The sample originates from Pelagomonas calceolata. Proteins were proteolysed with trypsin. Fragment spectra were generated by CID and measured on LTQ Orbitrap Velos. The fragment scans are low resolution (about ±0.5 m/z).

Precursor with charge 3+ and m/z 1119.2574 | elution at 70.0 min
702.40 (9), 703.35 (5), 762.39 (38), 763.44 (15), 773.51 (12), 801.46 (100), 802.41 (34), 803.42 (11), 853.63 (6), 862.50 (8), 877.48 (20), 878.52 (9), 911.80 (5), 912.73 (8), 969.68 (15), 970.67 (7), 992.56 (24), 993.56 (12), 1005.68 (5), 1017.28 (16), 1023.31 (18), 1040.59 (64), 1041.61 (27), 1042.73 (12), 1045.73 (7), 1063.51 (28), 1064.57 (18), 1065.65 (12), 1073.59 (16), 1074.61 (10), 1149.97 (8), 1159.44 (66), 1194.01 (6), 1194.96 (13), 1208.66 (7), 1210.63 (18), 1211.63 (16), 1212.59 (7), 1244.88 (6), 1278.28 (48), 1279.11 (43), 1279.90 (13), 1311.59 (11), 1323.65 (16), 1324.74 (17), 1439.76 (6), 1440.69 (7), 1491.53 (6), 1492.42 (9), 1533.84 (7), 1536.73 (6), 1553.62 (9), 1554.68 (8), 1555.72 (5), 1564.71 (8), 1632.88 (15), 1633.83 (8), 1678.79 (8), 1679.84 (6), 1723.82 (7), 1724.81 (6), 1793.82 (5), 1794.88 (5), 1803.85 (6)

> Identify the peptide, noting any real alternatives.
{"[TMT6plex]-SAWAGVPAAPADPIVGLNQTFADDPSTTK[TMT6plex]": "99%"}

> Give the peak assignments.
b_5 702.40, y_5 762.39, y_5 isotope 763.44, b_6 801.46, b_6 isotope 802.41, y_14-H2O++ 853.63, y_14++ 862.50, y_6 877.48, y_6 isotope 878.52, b_8 969.68, b_8 isotope 970.67, y_7 992.56, y_7 isotope 993.56, y_17++ 1017.28, b_19++ 1023.31, b_9 1040.59, b_9 isotope 1041.61, y_8 1063.51, y_8 isotope 1064.57, b_20++ 1073.59, y_21++ 1194.01, b_11 1208.66, y_9 1210.63, y_9 isotope 1211.63, y_23++ 1278.28, y_10 1311.59, b_12 1323.65, y_11 1439.76, b_27++ 1440.69, b_14 1533.84, y_12-NH3 1536.73, y_12 1553.62, y_12 isotope 1554.68, b_15 1632.88, b_15 isotope 1633.83, y_14 1723.82, y_14 isotope 1724.81